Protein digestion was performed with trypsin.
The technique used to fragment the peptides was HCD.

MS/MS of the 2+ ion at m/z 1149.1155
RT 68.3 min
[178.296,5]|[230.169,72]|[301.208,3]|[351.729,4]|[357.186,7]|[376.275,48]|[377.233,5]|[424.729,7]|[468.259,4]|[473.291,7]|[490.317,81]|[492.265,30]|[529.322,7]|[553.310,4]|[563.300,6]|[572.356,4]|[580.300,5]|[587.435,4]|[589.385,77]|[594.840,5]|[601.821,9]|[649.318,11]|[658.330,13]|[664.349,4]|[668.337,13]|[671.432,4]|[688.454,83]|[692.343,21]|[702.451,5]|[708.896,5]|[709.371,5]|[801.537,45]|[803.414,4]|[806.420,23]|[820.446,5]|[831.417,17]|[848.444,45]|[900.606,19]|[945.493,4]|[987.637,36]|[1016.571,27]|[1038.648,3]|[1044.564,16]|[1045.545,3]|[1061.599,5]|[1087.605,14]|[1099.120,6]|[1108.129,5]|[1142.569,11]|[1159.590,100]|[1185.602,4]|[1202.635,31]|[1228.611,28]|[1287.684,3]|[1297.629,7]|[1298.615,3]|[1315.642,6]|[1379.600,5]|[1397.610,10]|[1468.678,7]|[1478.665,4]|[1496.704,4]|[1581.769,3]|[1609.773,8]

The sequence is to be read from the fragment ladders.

The neutral mass of the precursor (m/z 1149.1155, 2+) is 2296.216 Da.

y series, read from the C-terminus, starting from water plus a proton (19.018):
y1 376.275: +357.257 = K(+229.16)
y2 490.317: +114.042 = N
y3 589.385: +99.068 = V
y4 688.454: +99.069 = V
y5 801.537: +113.083 = L/I
y6 900.606: +99.069 = V
y7 987.637: +87.031 = S
Last y ion to whole peptide (MH+): 1309.59 = a gap (residues unknown)

Take a proton (1.007) as the start and read the b series from the N-terminus:
b2 492.265: +491.258 = perhaps D + F, or M + M, after taking off the terminal +229.16 (order unknown)
b3 563.300: +71.035 = A
b4 692.343: +129.043 = E
b5 848.444: +156.101 = R
b6 945.493: +97.049 = P
b7 1044.564: +99.071 = V
b8 1159.590: +115.026 = D
b 1397.610: +238.020 = a gap (residues unknown)
b 1609.773: +212.163 = perhaps L/I + V (order unknown)

The complement of y 987.637 lies 151.00 from b 1159.590: C(+47.98)

So far the sequence reads [491.258 Da]AERPVDC(triox)SVLVVNK(tmt), with masses in place of the unread parts. L stands for leucine or isoleucine, which have the same mass.

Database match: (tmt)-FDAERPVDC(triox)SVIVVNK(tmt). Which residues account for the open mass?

491.258 Da is (tmt)-FD, whose residues add up to 491.258.
Whole peptide: calculated 2296.214 Da, measured 2296.216.

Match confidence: probable
Peak identities:
* 376.275 = y1
* 490.317 = y2
* 589.385 = y3
* 688.454 = y4
* 801.537 = y5
* 900.606 = y6
* 987.637 = y7
* 492.265 = b2
* 563.300 = b3
* 692.343 = b4
* 848.444 = b5
* 945.493 = b6
* 1044.564 = b7
* 1159.590 = b8
* 580.300 = b8++
* 1397.610 = b10
* 1609.773 = b12
* 473.291 = y2-NH3
* 572.356 = y3-NH3
* 671.432 = y4-NH3
* 831.417 = b5-NH3
* 1142.569 = b8-NH3
* 1379.600 = b10-H2O
* 1478.665 = b11-H2O
* 664.349 = a4
* 820.446 = a5
* 1016.571 = a7
* 1581.769 = a12
* 357.186 = AER internal
* 468.259 = RPVD internal
* 230.169 = cleaved tag